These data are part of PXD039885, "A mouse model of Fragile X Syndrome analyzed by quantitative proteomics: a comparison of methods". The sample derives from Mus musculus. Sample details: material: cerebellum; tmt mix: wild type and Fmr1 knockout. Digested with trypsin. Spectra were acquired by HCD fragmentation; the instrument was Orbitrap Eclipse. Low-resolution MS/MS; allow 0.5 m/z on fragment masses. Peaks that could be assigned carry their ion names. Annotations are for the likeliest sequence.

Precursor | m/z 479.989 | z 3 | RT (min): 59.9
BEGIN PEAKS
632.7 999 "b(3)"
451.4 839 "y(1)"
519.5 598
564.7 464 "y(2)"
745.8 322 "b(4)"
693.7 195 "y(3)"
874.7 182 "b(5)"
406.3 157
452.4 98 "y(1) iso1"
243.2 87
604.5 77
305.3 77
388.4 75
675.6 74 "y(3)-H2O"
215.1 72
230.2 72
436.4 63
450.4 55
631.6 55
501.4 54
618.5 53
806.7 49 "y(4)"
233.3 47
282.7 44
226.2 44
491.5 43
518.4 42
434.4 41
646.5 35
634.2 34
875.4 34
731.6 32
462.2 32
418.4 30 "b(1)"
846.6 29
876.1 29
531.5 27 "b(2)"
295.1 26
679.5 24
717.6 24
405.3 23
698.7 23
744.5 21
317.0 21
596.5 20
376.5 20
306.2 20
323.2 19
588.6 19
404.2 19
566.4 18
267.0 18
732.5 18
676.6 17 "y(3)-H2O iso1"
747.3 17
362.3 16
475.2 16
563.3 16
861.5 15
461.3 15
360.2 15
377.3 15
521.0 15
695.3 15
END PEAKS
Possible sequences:
  (+304.21)-ILTIEIK(+304.21): low
  (+304.21)-ILTIELK(+304.21): low